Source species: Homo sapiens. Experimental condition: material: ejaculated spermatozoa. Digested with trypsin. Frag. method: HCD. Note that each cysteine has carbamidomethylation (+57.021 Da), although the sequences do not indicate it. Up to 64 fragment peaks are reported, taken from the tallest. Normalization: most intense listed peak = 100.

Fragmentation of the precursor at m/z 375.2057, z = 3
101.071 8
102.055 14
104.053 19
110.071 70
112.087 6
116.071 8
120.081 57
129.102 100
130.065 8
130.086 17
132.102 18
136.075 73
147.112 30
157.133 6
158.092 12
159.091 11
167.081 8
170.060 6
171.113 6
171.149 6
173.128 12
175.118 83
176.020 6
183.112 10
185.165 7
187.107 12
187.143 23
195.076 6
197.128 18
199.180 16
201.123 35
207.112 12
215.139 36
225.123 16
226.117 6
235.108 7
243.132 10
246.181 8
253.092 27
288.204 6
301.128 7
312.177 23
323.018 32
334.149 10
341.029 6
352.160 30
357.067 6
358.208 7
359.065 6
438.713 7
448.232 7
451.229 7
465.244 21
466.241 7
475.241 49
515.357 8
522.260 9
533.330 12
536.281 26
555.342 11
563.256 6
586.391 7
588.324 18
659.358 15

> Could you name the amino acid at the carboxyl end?
Arginine (R).

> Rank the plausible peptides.
* HDVIALYHR: confident

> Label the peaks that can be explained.
175.118 y1 | 312.177 y2 | 475.241 y3 | 588.324 y4 | 659.358 y5 | 253.092 b2 | 352.160 b3 | 465.244 b4 | 536.281 b5 | 158.092 y1-17 | 334.149 b3-18 | 466.241 b8-18^2+ | 110.071 imm H | 112.087 imm R-17 | 136.075 imm Y

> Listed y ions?
y1, y2, y3, y4 and y5.

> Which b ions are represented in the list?
b2, b3, b4 and b5.

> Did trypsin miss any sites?
It has none.